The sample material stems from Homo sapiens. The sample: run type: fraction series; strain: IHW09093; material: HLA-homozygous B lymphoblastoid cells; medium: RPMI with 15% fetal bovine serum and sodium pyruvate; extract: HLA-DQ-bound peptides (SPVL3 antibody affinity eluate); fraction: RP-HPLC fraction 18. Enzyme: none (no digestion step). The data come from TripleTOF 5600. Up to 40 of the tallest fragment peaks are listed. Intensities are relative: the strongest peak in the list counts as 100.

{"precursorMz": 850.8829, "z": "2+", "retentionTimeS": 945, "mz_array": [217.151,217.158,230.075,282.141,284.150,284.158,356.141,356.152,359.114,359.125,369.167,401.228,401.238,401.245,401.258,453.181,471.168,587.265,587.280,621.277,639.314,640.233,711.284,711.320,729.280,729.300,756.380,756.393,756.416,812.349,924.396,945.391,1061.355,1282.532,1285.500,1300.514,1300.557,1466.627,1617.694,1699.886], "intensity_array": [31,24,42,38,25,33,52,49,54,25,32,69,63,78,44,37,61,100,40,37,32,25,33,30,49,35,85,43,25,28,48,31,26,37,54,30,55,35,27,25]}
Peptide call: NDEPTTATDPEEPSVV, highly likely
Mods: none; Calculated mass: 1699.7425 Da; Error: +5.2 ppm; Protein: NEDD4-like E3 ubiquitin-protein ligase WWP2 (WWP2, O00308); Precursor neutral mass: 1699.751 Da; Order not shown by the fragments: N1-D2, P4-A7, T8-D9, P10-E12, P13-S14
Peak assignments: 217.158: y2, 230.075: b2, 284.158: internal PSV, 356.141: internal PEE, 359.125: b3, 401.238: y4, 471.168: internal DPEE, 587.265: internal PTTATD, 640.233: b6-H2O, 711.284: b7-H2O, 729.300: b7, 756.380: y7, 812.349: b8-H2O, 945.391: b9, 1282.532: b12-H2O, 1300.514: b12, 1466.627: b14-H2O